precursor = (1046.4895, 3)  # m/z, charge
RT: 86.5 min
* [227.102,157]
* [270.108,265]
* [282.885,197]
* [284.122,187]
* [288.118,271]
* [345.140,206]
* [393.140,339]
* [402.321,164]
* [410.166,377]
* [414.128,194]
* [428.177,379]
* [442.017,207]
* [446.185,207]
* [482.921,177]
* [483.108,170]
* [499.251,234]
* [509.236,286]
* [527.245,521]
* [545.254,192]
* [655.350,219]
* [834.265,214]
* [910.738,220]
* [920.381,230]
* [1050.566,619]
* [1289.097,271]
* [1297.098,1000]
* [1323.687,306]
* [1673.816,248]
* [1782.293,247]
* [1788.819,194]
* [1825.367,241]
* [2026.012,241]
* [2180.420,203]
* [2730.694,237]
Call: SAGETVPEGFTC[Carbamidomethyl]IDSTYSGQPANLNHGSLK
Posterior probability: 60%
Precursor neutral mass: 3136.447 Da
Assignments:
mz,ion
227.10,int. PE
270.11,int. GET-H2O
284.12,int. PEG
288.12,int. GET
345.14,b4
428.18,b5-H2O
446.19,b5
527.25,b6-H2O
545.25,b6
655.35,y6
1050.57,y10
1297.10,y24++
1673.82,y16

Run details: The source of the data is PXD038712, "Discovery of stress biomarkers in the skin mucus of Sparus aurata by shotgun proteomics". The sample was taken from Sparus aurata. The sample: material: skin mucus; treatment: hypoxia. Enzymatic digestion was performed using trypsin. These spectra were measured on Q Exactive.